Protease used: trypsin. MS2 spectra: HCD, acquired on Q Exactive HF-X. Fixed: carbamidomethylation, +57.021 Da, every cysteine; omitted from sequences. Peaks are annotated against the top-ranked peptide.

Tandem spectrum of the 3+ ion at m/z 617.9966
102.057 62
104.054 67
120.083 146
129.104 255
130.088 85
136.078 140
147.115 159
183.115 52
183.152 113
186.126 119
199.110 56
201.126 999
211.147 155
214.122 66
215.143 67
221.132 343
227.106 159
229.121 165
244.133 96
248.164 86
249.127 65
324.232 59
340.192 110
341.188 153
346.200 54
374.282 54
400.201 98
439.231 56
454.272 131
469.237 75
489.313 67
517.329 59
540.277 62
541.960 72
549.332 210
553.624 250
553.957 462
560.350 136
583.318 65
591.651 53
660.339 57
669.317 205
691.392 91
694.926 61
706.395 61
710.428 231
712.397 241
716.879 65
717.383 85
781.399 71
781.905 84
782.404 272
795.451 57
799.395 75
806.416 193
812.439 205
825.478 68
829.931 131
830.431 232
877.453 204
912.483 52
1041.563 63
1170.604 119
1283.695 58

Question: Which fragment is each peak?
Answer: 147.115 [y1], 248.164 [y2], 549.332 [y5], 712.397 [y6], 825.478 [y7], 1041.563 [y9], 1170.604 [y10], 1283.695 [y11], 706.395 [y12++], 812.439 [y14++], 541.960 [y14+++], 229.121 [b2], 912.483 [b8], 129.104 [y1-H2O], 130.088 [y1-NH3], 201.126 [a2], 341.188 [int PDK], 454.272 [int LPDK], 583.318 [int PDKIE], 102.057 [immonium E], 136.078 [immonium Y]

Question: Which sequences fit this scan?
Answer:
1. DLPDKIETDLYSTLTK | 90%